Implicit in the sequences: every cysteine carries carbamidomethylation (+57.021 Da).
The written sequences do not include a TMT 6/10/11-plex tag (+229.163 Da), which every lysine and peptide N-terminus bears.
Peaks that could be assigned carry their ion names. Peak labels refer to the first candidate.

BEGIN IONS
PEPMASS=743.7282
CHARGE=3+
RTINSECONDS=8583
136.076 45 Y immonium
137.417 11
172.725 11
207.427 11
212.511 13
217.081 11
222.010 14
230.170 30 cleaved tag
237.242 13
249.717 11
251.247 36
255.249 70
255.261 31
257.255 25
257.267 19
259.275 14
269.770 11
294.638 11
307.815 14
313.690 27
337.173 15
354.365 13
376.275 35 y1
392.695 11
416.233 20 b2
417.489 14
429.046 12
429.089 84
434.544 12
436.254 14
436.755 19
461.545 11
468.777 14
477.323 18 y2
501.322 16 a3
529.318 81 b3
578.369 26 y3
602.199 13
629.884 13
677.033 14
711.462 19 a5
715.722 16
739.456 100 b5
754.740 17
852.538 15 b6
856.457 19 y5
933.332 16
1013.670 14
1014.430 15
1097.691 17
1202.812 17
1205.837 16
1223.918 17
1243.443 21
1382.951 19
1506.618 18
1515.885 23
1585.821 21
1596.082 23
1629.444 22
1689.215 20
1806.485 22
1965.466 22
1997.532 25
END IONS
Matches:
- EGLPLIDENYYDTTK 99%
Modified residues: only the fixed ones
Chemical formula: C95[13C]8H159N19[15N]2O33
Calculated mass: 2228.1618 Da
Mass error: +0.4 ppm
Explained intensity: 30%
Taxon: Cyprinodon variegatus

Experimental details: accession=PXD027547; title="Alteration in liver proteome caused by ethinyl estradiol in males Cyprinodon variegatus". The specimen is from Cyprinodon variegatus. The sample: run type: fraction series; material: liver; sex: male; TMT mix: 5 ethinyl estradiol 100 ng/L pools and 5 solvent control (DMSO) pools; time: 7 days exposure. The protein sample was treated with trypsin for digestion. Instrument of acquisition: LTQ Orbitrap Elite.